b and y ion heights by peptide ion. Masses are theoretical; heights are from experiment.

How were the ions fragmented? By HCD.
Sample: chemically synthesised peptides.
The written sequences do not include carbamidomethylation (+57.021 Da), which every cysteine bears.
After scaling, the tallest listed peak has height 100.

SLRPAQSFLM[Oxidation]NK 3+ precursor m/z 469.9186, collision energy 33
147.113 20 y1
179.116 4 b3++
201.123 16 b2
227.642 3 b4++
261.156 52 y2
263.161 10 b5++
334.675 6 y5++
357.224 57 b3
370.706 8 b7++
408.191 64 y3
521.275 86 y4
525.314 100 b5
653.373 48 b6
660.858 3 y11++
668.344 25 y5
740.405 28 b7
755.376 36 y6
887.473 6 b8

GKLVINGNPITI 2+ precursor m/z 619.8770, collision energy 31
132.102 14 y1
186.124 13 b2
233.150 100 y2
299.208 8 b3
398.276 18 b4
398.737 17 b8++
443.286 15 y4
447.264 16 b9++
511.360 15 b5
554.330 15 b11++
625.403 5 b6
682.425 3 b7
796.468 79 b8
893.520 6 b9
1006.604 46 b10
1107.652 6 b11

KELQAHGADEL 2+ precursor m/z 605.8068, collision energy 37
132.102 24 y1
258.145 17 b2
261.145 6 y2
354.195 31 b6++
371.229 12 b3
376.171 5 y3
382.706 37 b7++
418.225 18 b8++
447.209 3 y4
475.738 100 b9++
499.287 5 b4
504.230 4 y5
540.259 32 b10++
570.325 17 b5
641.289 58 y6
707.383 38 b6
712.326 28 y7
764.405 10 b7
835.442 15 b8
840.385 10 y8
950.469 26 b9
953.469 29 y9
1079.512 13 b10
1082.511 26 y10

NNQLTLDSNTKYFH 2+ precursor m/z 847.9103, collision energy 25
156.077 85 y1
229.093 34 b2
303.145 29 y2
357.152 96 b3
466.208 28 y3
470.236 47 b4
571.283 15 b5
594.303 13 y4
669.838 6 y11++
684.367 7 b6
695.351 9 y5
696.841 2 b12++
733.867 32 y12++
790.889 17 y13++
799.394 12 b7
809.394 10 y6
886.427 3 b8
896.426 41 y7
1011.453 61 y8
1101.517 4 b10
1124.537 52 y9
1225.585 100 y10
1229.612 5 b11
1338.669 41 y11
1392.675 13 b12
1466.727 6 y12
1539.744 31 b13

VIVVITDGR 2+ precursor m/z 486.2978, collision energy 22
213.160 67 b2
232.140 5 y2
281.153 1 y5++
312.228 34 b3
347.167 5 y3
380.222 15 y7++
411.297 16 b4
436.764 3 y8++
448.215 20 y4
524.381 4 b5
561.299 50 y5
660.367 55 y6
759.436 100 y7
872.520 3 y8